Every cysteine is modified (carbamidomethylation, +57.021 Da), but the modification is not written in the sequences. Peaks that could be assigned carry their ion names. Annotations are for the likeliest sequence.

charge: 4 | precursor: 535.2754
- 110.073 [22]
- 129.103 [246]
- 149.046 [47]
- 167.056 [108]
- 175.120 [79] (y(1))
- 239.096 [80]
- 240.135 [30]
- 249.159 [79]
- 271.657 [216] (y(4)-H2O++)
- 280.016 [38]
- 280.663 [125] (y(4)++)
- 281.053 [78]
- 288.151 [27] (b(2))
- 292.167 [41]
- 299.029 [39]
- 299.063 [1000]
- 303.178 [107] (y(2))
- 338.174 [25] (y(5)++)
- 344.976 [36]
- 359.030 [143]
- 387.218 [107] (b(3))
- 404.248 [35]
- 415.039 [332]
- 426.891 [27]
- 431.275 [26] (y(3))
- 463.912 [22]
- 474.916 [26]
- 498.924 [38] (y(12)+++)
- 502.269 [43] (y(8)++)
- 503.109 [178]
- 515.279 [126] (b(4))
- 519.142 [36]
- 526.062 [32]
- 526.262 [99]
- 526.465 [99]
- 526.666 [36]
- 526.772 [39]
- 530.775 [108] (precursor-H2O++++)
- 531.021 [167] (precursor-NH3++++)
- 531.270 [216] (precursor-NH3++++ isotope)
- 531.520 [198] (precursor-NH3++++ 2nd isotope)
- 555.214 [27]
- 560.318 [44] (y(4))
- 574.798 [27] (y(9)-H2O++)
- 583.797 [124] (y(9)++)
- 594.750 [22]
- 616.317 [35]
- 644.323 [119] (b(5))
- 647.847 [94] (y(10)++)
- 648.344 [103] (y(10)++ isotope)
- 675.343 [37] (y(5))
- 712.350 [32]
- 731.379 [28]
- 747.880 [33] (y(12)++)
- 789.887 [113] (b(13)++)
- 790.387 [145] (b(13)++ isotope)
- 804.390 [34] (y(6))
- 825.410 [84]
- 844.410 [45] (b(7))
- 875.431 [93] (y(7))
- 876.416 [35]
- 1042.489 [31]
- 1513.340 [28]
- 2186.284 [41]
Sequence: RMVQEAEKYKAEDEKQR
Confidence: firm, 99%
Alternative assignments: none
Molecular formula: C89H148N28O31S | Calculated monoisotopic mass: 2137.0586 Da | Backbone bonds with an ion: 14 of 16 | Species: Homo sapiens | Measured neutral mass: 2137.072 Da | Stretches of unproven order: R1-M2, A6-E7

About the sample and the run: Sample: Homo sapiens. The peptide ions were fragmented by HCD.